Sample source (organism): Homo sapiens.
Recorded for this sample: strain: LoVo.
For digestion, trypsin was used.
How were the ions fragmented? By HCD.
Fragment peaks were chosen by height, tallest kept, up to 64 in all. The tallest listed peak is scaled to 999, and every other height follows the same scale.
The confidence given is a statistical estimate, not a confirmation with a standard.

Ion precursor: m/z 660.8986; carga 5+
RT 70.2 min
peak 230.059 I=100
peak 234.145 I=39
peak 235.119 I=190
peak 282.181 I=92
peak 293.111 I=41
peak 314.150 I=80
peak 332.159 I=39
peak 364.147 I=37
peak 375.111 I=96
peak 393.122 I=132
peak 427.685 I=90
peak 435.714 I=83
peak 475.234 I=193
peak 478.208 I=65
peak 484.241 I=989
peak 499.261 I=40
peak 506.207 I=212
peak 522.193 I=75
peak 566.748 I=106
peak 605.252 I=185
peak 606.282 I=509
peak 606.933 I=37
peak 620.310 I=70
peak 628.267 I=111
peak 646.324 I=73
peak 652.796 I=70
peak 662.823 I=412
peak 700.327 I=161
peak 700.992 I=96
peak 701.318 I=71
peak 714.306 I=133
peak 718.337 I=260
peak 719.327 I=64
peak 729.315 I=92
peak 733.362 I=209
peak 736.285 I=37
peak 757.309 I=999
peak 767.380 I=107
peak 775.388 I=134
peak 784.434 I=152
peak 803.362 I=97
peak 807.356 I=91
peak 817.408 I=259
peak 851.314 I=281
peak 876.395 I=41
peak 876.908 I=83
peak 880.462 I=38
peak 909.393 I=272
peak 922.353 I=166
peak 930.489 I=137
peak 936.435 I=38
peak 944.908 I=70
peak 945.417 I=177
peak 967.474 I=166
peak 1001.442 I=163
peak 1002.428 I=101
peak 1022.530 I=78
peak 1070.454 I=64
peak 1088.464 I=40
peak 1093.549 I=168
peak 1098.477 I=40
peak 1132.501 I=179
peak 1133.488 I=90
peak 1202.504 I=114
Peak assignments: 234.145 (y2 +SK), 499.261 (y4 +HQ), 646.324 (y5 +F), 733.362 (y6 +S), 435.714 (y7²⁺ +H), 967.474 (y8 +P), 484.241 (y8²⁺), 803.362 (y14²⁺), 909.393 (y16²⁺ +PD), 944.908 (y17²⁺ +A), 700.327 (y19³⁺ +PL), 628.267 (b5), 757.309 (b6 +E), 427.685 (b7²⁺ +P), 1001.442 (b8 +F), 1088.464 (b9 +S), 1202.504 (b10 +N), 945.417 (b17²⁺), 475.234 (y8-H2O²⁺), 1098.477 (y20-NH3²⁺), 1070.454 (b9-H2O), 729.315 (a6), 235.119 (int. PH), 282.181 (int. PLA), 314.150 (int. PFS-H2O), 332.159 (int. PFS), 522.193 (int. PDGHD), 606.282 (int. PHSFH)
Possible sequences: {"(carb)-PERDSEPFSNPLAPDGHDVDDPHSFHQSK": 0.99}
Formula: C141H202N42O51
Error: +1.9 ppm
Bonds covered: 16 of 28
Taxon: Homo sapiens
Residues whose order the peaks leave open: P1-S5, P11-L12, P14-D15, G16-H17, D18-D21, H26-Q27, S28-K29